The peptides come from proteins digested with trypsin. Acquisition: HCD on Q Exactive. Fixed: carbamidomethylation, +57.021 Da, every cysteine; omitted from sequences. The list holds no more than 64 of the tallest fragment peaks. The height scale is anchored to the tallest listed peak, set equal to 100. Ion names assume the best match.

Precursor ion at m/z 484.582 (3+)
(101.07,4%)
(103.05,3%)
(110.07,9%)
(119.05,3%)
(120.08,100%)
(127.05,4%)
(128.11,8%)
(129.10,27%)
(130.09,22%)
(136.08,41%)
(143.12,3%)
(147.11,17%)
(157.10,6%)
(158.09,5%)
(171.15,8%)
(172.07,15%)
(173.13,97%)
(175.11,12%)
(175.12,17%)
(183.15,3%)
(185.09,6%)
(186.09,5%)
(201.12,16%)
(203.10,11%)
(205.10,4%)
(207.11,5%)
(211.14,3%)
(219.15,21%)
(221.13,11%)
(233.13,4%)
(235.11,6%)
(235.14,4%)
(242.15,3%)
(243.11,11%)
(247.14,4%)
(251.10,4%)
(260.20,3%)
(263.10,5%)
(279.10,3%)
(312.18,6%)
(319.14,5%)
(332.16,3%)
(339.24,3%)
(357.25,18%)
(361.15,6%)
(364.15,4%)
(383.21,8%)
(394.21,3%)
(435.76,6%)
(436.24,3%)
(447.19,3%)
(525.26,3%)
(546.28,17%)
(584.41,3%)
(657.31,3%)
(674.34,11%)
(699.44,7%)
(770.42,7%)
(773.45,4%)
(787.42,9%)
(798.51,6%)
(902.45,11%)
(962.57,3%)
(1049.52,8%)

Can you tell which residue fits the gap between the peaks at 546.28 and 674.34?
The step is 128.06; glutamine (Q) has residue mass 128.06 and matches it.

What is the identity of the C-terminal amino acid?
R, that is, arginine.

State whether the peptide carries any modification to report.
Negative.

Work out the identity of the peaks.
175.12 y1; 312.18 y2; 383.21 y3; 546.28 y4; 674.34 y5; 787.42 y6; 394.21 y6++; 902.45 y7; 1049.52 y8; 525.26 y8++; 201.12 b2; 158.09 y1-NH3; 657.31 y5-NH3; 173.13 a2; 175.11 int TT-CO; 185.09 int TT-H2O; 203.10 int TT; 207.11 int YA-CO; 235.11 int YA; 242.15 int LQ; 263.10 int FD; 364.15 int TFD; 101.07 immonium Q; 110.07 immonium H; 120.08 immonium F; 136.08 immonium Y

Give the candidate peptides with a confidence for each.
SITTFDLQYAHR, probability 0.99

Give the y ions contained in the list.
y1, y2, y3, y4, y5, y6, y7 and y8.

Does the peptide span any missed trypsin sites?
No site was missed.

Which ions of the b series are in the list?
b2.

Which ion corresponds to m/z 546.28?
At m/z 546.28: y4, corresponding to the last 4 residues (YAHR), charge 1+.